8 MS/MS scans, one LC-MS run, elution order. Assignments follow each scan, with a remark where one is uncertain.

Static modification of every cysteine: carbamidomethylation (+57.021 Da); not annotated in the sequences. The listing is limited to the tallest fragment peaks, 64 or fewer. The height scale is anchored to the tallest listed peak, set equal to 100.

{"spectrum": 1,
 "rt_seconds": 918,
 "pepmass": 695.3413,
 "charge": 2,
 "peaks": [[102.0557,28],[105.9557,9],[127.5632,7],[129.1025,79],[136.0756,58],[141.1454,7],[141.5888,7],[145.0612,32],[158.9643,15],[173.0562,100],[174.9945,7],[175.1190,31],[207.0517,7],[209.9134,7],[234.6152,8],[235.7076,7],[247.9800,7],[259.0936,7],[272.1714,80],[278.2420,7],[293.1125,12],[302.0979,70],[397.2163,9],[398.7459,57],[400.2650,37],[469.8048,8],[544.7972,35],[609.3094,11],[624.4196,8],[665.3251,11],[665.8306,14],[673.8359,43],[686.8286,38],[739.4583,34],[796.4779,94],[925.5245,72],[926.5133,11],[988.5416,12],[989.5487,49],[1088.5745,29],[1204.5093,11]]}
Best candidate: [+43.0058]-EEYEGPNKKPR
Probability: 99%
Molecular formula: C59H92N18O21; Error: -0.3 ppm; Measured neutral mass: 1388.668 Da; Residues whose order the peaks leave open: P6-K8
Assignments: b1 (173.0562), y7 (796.4779), y2 (272.1714), y8 (925.5245), b2 (302.0979), immonium Y (136.0756), y7++ (398.7459), precursor-NH3++ (686.8286), y3 (400.2650), y9++ (544.7972), y6 (739.4583), a1 (145.0612), y1 (175.1190), y9 (1088.5745), immonium E (102.0557), int. EY (293.1125), y10++ (609.3094), int. GPNK (397.2163)

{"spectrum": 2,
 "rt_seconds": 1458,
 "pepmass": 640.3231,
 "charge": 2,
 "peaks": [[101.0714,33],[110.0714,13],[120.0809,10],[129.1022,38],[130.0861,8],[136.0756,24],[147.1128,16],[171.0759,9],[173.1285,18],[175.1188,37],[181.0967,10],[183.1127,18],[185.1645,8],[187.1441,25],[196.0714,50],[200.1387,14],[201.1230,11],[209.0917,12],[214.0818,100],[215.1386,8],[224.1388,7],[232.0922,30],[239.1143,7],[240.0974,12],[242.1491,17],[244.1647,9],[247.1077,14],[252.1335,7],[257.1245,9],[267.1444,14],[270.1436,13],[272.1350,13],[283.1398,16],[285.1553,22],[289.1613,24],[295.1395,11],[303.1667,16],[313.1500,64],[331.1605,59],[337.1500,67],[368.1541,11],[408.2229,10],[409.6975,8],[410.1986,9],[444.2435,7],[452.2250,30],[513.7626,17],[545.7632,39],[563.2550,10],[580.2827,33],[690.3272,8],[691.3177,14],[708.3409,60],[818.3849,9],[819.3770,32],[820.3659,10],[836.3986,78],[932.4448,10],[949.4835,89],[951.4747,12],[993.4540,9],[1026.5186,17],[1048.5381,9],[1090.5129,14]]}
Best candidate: [+43.0058]-STVLQQQYNR
Probability: 99%
Molecular formula: C53H86N18O19; Error: -0.0 ppm; Measured neutral mass: 1278.632 Da; Residues whose order the peaks leave open: S1-T2
Assignments: b2-H2O (214.0818), y7 (949.4835), y6 (836.3986), b3-H2O (313.1500), y5 (708.3409), b3 (331.1605), y1 (175.1188), immonium Q (101.0714), y4 (580.2827), y6-NH3 (819.3770), b2 (232.0922), y3 (452.2250), y2 (289.1613), immonium Y (136.0756), int. TV-CO (173.1285), int. TV-H2O (183.1127), int. LQ (242.1491), a3 (303.1667), y5-NH3 (691.3177), y2-NH3 (272.1350), int. TV (201.1230), y4-NH3 (563.2550), int. QQ (257.1245), b4 (444.2435)

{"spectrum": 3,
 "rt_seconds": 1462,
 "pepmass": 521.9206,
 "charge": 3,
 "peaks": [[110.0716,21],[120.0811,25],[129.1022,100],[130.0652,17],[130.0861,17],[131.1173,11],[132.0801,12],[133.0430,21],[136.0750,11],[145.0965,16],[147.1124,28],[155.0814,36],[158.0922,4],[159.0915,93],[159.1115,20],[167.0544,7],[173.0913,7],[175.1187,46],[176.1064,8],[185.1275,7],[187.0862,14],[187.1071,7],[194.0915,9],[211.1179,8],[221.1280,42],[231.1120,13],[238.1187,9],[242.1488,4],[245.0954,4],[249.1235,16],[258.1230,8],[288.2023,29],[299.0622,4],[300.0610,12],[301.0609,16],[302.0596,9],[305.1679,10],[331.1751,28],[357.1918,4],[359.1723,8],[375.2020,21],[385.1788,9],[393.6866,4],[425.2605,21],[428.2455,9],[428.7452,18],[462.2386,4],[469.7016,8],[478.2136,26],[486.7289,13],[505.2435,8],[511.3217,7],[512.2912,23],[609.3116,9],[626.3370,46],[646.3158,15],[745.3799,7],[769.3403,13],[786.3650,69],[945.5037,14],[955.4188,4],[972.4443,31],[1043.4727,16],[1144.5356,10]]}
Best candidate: [+43.0058]-KTFTAWCNSHLR
Probability: 99%
Molecular formula: C68H102N22O19S; Error: -0.8 ppm; Measured neutral mass: 1562.740 Da; Residues whose order the peaks leave open: K1-F3
Assignments: immonium W (159.0915), y6 (786.3650), y5 (626.3370), y1 (175.1187), int. TF-CO (221.1280), int. TA-H2O (155.0814), y7 (972.4443), y2 (288.2023), y7-NH3++ (478.2136), immonium F (120.0811), y4 (512.2912), immonium C(cam) (133.0430), immonium H (110.0716), y3 (425.2605), y8 (1043.4727), int. TF (249.1235), int. TA-CO (145.0965), int. TF-H2O (231.1120), y6-NH3 (769.3403), y7++ (486.7289), y9 (1144.5356), y5-NH3 (609.3116), y6-NH3++ (385.1788), int. AW (258.1230), int. TAW (359.1723), int. TA (173.0913), y7-NH3 (955.4188), y1-NH3 (158.0922), y6++ (393.6866)

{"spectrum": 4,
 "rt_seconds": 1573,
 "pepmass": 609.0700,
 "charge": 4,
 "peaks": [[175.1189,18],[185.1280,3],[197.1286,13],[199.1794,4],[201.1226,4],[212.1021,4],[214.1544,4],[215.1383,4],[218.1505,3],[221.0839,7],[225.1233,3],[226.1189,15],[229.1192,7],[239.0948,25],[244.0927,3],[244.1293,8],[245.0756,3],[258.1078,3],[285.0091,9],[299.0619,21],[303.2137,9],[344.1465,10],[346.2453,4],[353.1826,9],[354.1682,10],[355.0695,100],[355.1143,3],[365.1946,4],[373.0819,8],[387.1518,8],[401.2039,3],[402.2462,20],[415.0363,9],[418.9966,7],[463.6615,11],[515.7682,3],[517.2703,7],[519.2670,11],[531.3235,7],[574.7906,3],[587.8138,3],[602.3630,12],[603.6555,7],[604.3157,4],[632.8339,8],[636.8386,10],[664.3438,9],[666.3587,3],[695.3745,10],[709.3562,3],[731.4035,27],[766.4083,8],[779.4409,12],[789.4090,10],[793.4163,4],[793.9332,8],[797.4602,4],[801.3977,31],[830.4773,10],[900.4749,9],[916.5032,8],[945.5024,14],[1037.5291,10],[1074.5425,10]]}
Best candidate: QEILEN[+0.9840]KDVVVQHVHFDGLGR
Probability: 55%
Close rivals: QEILENKDVVVQHVHFDGLGR picked at isotope +1 (40%)
Measured neutral mass: 2432.251 Da
Assignments, assuming the first: y7 (801.3977), y4 (402.2462), y1 (175.1189), y9++ (519.2670), y14++ (789.4090), b3-NH3 (354.1682), y9 (1037.5291), y6 (664.3438), y8 (900.4749), b3-H2O (353.1826), y11++ (632.8339), y5 (517.2703), int. VQH (365.1946), y7++ (401.2039), b2 (258.1078), y10-NH3++ (574.7906)

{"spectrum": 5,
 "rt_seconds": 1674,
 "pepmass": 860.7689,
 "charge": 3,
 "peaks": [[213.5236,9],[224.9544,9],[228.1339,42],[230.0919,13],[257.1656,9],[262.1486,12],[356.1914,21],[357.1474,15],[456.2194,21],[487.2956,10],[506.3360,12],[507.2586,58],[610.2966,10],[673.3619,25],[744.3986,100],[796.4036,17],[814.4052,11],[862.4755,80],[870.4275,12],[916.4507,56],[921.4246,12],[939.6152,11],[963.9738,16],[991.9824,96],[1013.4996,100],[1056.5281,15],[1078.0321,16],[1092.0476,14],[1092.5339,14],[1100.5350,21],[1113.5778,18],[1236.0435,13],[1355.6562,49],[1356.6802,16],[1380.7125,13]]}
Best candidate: [+43.0058]-LNQAKGWLRDPSASPGDAGEQAIR
Probability: 60%
Close rivals: LNQAK[+43.0058]GWLRDPSASPGDAGEQAIR (30%)
Same sequence; the site is what is uncertain.
Measured neutral mass: 2579.285 Da
Assignments, assuming the first: y7 (744.3986), y10 (1013.4996), y19++ (991.9824), y10++ (507.2586), y9 (916.4507), y14 (1355.6562), y6 (673.3619), int. RDPS (456.2194), y11 (1100.5350), y17++ (870.4275), y4 (487.2956)

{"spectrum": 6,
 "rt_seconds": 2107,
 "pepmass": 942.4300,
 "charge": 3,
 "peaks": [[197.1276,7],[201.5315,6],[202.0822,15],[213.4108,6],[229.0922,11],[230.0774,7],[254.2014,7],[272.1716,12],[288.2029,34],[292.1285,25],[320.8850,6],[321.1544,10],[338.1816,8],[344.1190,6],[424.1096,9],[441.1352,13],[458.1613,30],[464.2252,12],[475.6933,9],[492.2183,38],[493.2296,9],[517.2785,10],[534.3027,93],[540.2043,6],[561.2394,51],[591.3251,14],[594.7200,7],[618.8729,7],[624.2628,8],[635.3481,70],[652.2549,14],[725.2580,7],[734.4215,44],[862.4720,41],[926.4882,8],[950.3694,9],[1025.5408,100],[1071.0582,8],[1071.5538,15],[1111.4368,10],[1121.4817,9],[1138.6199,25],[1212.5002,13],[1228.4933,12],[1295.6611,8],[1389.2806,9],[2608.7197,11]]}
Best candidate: Q[+0.9840]ATAHCPNSYVNNNDIYQVTPVYR
Probability: 30%
Close rivals: QATAHCPNSYVNN[+0.9840]NDIYQVTPVYR (15%); QATAHCPN[+0.9840]SYVNNNDIYQVTPVYR (15%); QATAHCPNSYVN[+0.9840]NNDIYQVTPVYR (10%)
Same sequence; the site is what is uncertain.
Measured neutral mass: 2824.268 Da
Assignments, assuming the first: y8 (1025.5408), y4 (534.3027), y5 (635.3481), y6 (734.4215), y7 (862.4720), b5-H2O (492.2183), int. NNND (458.1613), int. YQ (292.1285), y9 (1138.6199), int. NS (202.0822), b6-H2O (652.2549), b11-H2O (1212.5002), int. NN (229.0922), y2-NH3 (321.1544), y4-NH3 (517.2785), b9-H2O++ (475.6933), b9-H2O (950.3694), y2 (338.1816), int. PV (197.1276), int. ND (230.0774), int. NND (344.1190)

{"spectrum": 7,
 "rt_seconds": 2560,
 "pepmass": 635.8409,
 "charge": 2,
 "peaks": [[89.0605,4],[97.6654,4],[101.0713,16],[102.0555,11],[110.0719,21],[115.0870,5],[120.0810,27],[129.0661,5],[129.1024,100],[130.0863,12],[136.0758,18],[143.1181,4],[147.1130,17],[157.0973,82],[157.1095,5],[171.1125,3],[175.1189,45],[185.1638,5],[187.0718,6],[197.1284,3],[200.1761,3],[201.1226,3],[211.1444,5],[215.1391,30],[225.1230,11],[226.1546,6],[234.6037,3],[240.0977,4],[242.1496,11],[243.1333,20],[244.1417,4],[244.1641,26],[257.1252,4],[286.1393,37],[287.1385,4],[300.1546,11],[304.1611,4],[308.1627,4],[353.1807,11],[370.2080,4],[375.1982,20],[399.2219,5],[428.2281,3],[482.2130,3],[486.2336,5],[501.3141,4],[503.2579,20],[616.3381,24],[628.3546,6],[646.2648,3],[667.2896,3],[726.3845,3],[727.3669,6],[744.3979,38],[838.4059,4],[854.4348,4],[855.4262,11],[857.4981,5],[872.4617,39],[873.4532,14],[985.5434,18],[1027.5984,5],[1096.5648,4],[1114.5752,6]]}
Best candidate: [+43.0058]-LELQQLQAER
Probability: 99%
Molecular formula: C53H91N17O19; Error: -0.4 ppm; Measured neutral mass: 1269.667 Da; Residues whose order the peaks leave open: none
Assignments: a1 (129.1024), b1 (157.0973), y1 (175.1189), y7 (872.4617), y6 (744.3979), b2 (286.1393), int. EL-CO (215.1391), y5 (616.3381), int. EL (243.1333), y3 (375.1982), y4 (503.2579), y8 (985.5434), immonium Q (101.0713), immonium E (102.0555), y7-NH3 (855.4262), int. LQ (242.1496), int. EL-H2O (225.1230), y9 (1114.5752), y6-NH3 (727.3669), y4-NH3 (486.2336), y1-H2O (157.1095), b3 (399.2219), int. LQQ (370.2080), int. QQ (257.1252), y2-NH3 (287.1385), b9 (1096.5648), y7-H2O (854.4348), y2 (304.1611), y6-H2O (726.3845)

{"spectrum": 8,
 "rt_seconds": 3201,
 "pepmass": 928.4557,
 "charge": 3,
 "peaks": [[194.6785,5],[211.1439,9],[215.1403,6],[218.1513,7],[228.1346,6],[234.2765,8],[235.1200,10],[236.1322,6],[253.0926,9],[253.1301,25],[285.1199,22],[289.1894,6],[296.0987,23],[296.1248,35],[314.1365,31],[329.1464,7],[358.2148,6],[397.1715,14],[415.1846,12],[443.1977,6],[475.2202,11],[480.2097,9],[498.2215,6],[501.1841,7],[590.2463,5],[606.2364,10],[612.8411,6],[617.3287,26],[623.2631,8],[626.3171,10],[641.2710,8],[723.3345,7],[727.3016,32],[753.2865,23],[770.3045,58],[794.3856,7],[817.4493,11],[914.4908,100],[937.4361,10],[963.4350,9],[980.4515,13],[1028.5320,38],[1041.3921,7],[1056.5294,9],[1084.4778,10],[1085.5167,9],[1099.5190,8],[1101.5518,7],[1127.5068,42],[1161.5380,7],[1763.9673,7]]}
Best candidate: [+43.0058]-HDPTFEPLFPSETTLNPSLAQEAAK
Probability: 90%
Molecular formula: C124H187N31O42; Error: +0.1 ppm; Measured neutral mass: 2782.345 Da; Residues whose order the peaks leave open: H1-D2, P3-F5, P7-L8, P10-L15, S18-L19, A20-E22, A24-K25
Assignments: y9 (914.4908), b6 (770.3045), b9 (1127.5068), y10 (1028.5320), int. DPT-H2O (296.1248), int. DPT (314.1365), y6 (617.3287), b2 (296.0987), b8 (980.4515), int. PSET (415.1846), y8 (817.4493), int. PTFE (475.2202), int. PSLAQE (626.3171), int. PL (211.1439), a9 (1099.5190), b5 (641.2710), b5-H2O (623.2631), int. AQE (329.1464), y2 (218.1513), int. TL (215.1403), int. PLF (358.2148), int. LN (228.1346), y3 (289.1894), y12-H2O++ (612.8411)

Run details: Sample origin: Homo sapiens. Sample details: material: lung tissue; clinical group: adjacent non-tumor lung; method: label-free LC-MS/MS, Q Exactive, basic reversed-phase fractionation; fraction: bRPLC fraction 08. Peptides were generated by digestion with trypsin. Ions fragmented via HCD.